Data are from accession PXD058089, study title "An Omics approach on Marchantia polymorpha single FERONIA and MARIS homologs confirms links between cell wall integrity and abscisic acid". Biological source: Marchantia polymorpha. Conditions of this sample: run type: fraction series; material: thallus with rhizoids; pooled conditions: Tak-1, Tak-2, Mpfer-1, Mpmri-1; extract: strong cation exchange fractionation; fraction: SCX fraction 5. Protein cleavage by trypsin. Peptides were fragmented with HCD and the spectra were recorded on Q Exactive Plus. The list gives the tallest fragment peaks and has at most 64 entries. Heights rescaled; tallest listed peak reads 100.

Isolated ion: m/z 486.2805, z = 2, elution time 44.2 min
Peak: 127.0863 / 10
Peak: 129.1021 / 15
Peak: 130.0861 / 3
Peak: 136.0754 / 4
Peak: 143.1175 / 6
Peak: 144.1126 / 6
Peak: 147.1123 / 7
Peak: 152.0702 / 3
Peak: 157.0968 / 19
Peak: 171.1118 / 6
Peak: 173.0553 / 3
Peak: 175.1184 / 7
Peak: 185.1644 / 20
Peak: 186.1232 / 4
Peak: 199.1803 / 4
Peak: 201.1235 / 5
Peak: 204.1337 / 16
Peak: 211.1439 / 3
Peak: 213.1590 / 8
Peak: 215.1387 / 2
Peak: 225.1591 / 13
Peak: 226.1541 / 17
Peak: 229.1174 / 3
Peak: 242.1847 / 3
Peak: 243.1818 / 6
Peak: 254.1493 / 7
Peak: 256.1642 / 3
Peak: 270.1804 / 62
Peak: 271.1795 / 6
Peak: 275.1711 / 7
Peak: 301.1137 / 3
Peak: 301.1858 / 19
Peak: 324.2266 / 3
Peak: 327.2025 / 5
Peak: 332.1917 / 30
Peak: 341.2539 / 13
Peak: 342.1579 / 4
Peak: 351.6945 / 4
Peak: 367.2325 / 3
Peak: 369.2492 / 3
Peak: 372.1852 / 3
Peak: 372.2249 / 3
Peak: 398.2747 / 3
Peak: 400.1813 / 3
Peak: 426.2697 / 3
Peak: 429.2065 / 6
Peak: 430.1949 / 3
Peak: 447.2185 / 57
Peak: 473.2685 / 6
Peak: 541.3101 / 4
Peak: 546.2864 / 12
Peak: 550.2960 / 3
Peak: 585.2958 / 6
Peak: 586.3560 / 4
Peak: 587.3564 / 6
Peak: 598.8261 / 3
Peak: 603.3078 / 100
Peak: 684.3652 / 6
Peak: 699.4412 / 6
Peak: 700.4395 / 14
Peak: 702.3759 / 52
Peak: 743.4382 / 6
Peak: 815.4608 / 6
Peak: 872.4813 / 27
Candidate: VGLVGVN(deam)GAGK
Probability correct: 99%
Mods: deamidation on N7
Elemental formula: C42H74N12O14
Share of listed intensity explained: 71%
Backbone bonds with an ion: 10 of 10
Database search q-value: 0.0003
Precursor neutral mass: 970.546 Da
Order taken from the database: none
Fragment matches:
  129.1021 a(2)
  130.0861 y(1)-NH3
  143.1175 internal GL-CO
  147.1123 y(1)
  157.0968 b(2)
  171.1118 internal GL
  173.0553 internal N(deam)G
  185.1644 internal LV-CO
  186.1232 y(2)-H2O
  204.1337 y(2)
  213.1590 internal LV
  242.1847 a(3)
  256.1642 internal VGV
  270.1804 b(3)
  275.1711 y(3)
  301.1137 internal N(deam)GAG
  327.2025 internal GLVG
  332.1917 y(4)
  341.2539 a(4)
  351.6945 y(8)^2+
  369.2492 b(4)
  398.2747 a(5)
  426.2697 b(5)
  430.1949 y(5)-NH3
  447.2185 y(5)
  546.2864 y(6)
  603.3078 y(7)
  702.3759 y(8)
  815.4608 y(9)
  872.4813 y(10)